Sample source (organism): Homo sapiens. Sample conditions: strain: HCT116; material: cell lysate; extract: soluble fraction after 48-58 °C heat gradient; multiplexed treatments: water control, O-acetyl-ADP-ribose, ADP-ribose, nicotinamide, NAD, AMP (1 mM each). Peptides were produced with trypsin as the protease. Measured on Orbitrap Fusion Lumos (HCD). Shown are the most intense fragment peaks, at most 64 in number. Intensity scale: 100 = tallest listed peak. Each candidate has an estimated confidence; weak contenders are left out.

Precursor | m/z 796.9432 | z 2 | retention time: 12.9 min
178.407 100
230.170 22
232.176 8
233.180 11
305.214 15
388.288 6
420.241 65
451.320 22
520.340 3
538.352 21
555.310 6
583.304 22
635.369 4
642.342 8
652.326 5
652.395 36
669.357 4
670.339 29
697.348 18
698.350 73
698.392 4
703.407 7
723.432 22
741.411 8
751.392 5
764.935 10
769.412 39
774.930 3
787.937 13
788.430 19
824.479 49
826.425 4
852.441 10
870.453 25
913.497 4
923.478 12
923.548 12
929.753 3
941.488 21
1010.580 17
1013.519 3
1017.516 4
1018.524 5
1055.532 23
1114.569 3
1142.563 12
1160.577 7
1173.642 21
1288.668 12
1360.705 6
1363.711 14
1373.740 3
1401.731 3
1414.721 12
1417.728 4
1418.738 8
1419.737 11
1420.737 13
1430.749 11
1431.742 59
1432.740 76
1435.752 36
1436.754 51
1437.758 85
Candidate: [TMTpro]-DYSVTANSK[TMTpro]
Estimated confidence: 99%
Mods: a TMTpro tag on the N-terminus and a TMTpro tag on K9
Molecular formula: C57[13C]14H115N13[15N]4O23
Calculated mass: 1591.8703 Da
Error: +1.0 ppm
Share of listed intensity explained: 40%
Backbone bonds with an ion: 8 of 8
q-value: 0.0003
Protein match: L-lactate dehydrogenase B chain (LDHB, P07195)
Position in protein: 83-91
Neutral mass: 1591.872 Da
Order not fixed by the main ion series: none
Peak labels: tag ion 305.214 | b1+ 420.241 | y1+ 451.320 | y2-H2O+ 520.340 | y2+ 538.352 | a2+ 555.310 | b2+ 583.304 | y3-NH3+ 635.369 | a3+ 642.342 | b3-H2O+ 652.326 | y3+ 652.395 | b3+ 670.339 | y4+ 723.432 | b4-H2O+ 751.392 | precursor-H2O++ 787.937 | precursor-NH3++ 788.430 | y5+ 824.479 | b5-H2O+ 852.441 | b5+ 870.453 | a6+ 913.497 | b6-H2O+ 923.478 | y6+ 923.548 | b6+ 941.488 | y7+ 1010.580 | b7+ 1055.532 | a8+ 1114.569 | b8+ 1142.563 | y8+ 1173.642